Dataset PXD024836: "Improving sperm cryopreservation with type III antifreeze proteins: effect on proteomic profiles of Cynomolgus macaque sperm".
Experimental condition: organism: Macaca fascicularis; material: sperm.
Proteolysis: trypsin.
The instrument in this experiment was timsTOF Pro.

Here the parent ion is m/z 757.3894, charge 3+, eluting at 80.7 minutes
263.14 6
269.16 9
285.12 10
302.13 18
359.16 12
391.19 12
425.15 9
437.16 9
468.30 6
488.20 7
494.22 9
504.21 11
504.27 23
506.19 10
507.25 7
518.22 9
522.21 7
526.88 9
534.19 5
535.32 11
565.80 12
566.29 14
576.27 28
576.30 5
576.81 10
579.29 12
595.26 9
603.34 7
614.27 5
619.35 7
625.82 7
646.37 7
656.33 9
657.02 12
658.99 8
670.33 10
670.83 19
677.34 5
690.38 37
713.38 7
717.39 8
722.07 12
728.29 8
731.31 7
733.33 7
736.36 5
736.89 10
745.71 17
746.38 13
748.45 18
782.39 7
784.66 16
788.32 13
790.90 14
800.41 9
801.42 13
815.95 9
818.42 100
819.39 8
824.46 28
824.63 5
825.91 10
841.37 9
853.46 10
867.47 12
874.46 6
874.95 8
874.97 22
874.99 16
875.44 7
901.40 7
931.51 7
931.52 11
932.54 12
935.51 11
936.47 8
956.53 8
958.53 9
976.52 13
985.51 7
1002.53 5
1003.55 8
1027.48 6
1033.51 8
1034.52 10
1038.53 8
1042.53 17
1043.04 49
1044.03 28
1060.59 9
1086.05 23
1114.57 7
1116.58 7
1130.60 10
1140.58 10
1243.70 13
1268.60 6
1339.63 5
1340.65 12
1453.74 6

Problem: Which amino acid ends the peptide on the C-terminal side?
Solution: R, arginine.

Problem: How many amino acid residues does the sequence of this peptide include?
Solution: Residue count: 21.

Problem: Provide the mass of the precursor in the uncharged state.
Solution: From (m/z − 1.00728) × 3 we get 2269.146 Da.

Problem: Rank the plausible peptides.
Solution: VSDGYTPGHILQAIQSVLSER
Certainty: near certain
Next best: -

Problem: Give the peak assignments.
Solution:
b3 302.13
b4 359.16
y3 391.19
int. DGYT 437.16
a5 494.22
b5-H2O 504.21
y4 504.27
b5 522.21
y10^2 565.80
y5 603.34
b12-H2O^2 625.82
y18^3 657.02
b13^2 670.33
y6 690.38
b15-NH3^2 782.39
b15^2 790.90
y7-H2O 800.41
y7-NH3 801.42
y15-NH3^2 815.95
y7 818.42
y15^2 824.46
b16-NH3^2 825.91
b17-H2O^2 874.95
y16^2 874.99
b17-NH3^2 875.44
b18-H2O^2 931.51
y8 931.52
y17^2 956.53
y18-NH3^2 976.52
y9-NH3 985.51
y9 1002.53
b10 1027.48
y19-H2O^2 1033.51
y19^2 1042.53
y20^2 1086.05
y10 1130.60
b11 1140.58
y11 1243.70
b12 1268.60
b13 1339.63